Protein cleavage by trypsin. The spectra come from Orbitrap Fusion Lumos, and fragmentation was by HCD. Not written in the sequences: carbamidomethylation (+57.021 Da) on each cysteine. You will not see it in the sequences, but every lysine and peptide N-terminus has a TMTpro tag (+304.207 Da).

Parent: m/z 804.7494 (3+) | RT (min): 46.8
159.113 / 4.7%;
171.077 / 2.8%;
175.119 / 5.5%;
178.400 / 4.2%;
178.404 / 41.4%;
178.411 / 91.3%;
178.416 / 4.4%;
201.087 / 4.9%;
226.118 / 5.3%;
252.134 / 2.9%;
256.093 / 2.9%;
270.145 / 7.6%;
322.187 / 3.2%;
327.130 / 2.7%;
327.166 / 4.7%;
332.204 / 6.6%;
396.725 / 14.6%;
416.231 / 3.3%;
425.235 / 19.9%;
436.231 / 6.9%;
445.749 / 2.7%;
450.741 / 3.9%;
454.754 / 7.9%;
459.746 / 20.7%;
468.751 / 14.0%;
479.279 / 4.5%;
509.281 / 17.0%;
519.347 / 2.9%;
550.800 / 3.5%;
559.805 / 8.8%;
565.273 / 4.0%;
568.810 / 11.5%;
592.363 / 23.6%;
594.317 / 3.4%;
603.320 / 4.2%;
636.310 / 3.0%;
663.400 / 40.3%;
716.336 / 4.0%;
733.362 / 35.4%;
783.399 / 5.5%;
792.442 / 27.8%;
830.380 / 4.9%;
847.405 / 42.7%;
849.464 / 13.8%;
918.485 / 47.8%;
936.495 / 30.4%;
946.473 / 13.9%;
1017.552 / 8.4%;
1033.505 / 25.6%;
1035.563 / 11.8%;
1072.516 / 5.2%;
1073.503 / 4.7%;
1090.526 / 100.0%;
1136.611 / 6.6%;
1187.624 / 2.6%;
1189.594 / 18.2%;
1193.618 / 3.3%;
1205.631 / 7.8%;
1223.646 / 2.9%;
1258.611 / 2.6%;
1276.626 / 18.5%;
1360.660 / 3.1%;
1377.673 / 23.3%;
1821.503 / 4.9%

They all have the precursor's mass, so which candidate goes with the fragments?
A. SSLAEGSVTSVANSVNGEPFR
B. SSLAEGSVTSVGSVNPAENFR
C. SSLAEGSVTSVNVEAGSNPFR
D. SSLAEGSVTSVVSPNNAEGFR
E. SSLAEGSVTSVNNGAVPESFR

SSLAEGSVTSVGSVNPAENFR, candidate B.

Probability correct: 99%
Peak annotations:
ion	m/z
y(1)	175.119
internal AE	201.087
y(2)	322.187
y(3)	436.231
b(2)	479.279
y(4)	565.273
b(3)	592.363
y(5)	636.310
b(4)	663.400
y(6)-NH3	716.336
y(6)	733.362
b(5)	792.442
y(7)-NH3	830.380
y(7)	847.405
b(6)	849.464
b(7)-H2O	918.485
b(7)	936.495
y(8)	946.473
b(8)-H2O	1017.552
y(9)	1033.505
b(8)	1035.563
y(10)-H2O	1072.516
y(10)-NH3	1073.503
y(10)	1090.526
b(9)	1136.611
y(11)	1189.594
b(10)-H2O	1205.631
b(10)	1223.646
y(12)-H2O	1258.611
y(12)	1276.626
y(13)-NH3	1360.660
y(13)	1377.673